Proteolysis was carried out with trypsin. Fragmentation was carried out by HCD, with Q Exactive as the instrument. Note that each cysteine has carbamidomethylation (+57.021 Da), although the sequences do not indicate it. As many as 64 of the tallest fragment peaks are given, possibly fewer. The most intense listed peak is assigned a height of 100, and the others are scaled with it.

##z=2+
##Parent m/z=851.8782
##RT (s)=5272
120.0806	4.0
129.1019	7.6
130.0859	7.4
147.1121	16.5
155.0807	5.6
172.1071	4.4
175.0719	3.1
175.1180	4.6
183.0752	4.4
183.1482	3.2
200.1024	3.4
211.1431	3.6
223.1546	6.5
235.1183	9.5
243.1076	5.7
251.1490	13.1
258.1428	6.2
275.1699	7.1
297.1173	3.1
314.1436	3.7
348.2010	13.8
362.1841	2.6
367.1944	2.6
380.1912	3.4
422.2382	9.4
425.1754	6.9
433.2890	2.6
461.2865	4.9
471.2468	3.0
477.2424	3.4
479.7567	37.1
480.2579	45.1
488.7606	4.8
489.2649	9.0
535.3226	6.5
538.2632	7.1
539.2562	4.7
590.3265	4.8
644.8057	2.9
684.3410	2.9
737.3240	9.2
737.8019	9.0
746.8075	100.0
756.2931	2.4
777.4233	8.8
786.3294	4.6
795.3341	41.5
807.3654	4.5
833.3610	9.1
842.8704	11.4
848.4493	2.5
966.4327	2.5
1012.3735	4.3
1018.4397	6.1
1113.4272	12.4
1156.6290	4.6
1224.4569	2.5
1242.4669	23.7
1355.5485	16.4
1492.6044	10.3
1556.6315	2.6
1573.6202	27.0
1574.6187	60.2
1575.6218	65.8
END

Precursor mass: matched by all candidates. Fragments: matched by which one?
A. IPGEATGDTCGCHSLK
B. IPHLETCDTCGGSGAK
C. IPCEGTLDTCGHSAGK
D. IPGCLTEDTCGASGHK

Select B (IPHLETCDTCGGSGAK).

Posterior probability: 99%
Peak labels:
mz,ion
129.1019,y1-H2O
130.0859,y1-NH3
147.1121,y1
183.1482,a2
211.1431,b2
223.1546,HL-CO internal
235.1183,PH internal
251.1490,HL internal
258.1428,y3-NH3
275.1699,y3
348.2010,b3
380.1912,HLE internal
433.2890,a4
461.2865,b4
477.2424,PHLE internal
590.3265,b5
737.3240,y8
737.8019,y14-H2O^2
746.8075,y14^2
786.3294,y15-H2O^2
795.3341,y15^2
842.8704,p-H2O^2
966.4327,b8
1012.3735,y10
1113.4272,y11
1224.4569,y12-H2O
1242.4669,y12
1355.5485,y13
1492.6044,y14
1556.6315,b15